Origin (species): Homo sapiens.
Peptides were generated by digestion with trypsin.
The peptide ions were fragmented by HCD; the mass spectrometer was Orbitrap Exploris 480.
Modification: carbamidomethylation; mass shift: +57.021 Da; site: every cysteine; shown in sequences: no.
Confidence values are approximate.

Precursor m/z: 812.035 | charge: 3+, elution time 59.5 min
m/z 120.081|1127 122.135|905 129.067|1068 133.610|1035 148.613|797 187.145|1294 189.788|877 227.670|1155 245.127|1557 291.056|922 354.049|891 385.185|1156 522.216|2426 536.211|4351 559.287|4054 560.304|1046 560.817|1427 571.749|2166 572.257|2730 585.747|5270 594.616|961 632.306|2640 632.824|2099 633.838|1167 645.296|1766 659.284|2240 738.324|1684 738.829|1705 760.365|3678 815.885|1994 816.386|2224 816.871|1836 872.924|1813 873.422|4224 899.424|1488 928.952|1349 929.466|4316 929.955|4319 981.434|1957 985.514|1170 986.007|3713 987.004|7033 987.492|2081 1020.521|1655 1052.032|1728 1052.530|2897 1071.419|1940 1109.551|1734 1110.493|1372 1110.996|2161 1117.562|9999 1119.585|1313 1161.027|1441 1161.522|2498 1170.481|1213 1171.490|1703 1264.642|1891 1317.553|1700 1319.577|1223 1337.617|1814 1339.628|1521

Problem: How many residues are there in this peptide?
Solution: It has 19 residues.

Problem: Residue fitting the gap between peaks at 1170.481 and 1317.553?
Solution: The distance between the peaks is 147.072, which fits the residue mass of phenylalanine (F), 147.068.

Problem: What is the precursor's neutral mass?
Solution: 2433.083 Da. Working: subtract the proton mass 1.00728 from the m/z, then multiply by 3.

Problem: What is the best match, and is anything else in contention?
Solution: {"ITDCFHCHVFPFLQQEEAR": 0.99}

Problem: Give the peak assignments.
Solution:
* 1117.562 = y9
* 585.747 = b9++
* 536.211 = b8++
* 559.287 = y9++
* 760.365 = y6
* 632.306 = y5
* 1161.522 = y18++ M+1
* 659.284 = b10++
* 1110.996 = y17++ M+1
* 632.824 = y10++
* 1071.419 = b8
* 1264.642 = y10
* 1171.490 = b9 M+1
* 1317.553 = b10
* 1020.521 = y8
* 899.424 = y14++
* 1161.027 = y18++
* 1110.493 = y17++
* 187.145 = a2
* 1170.481 = b9
* 120.081 = immonium F

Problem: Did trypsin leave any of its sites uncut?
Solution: No missed cleavages.

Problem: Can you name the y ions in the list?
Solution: y5, y6, y8, y9, y10, y14, y17 and y18.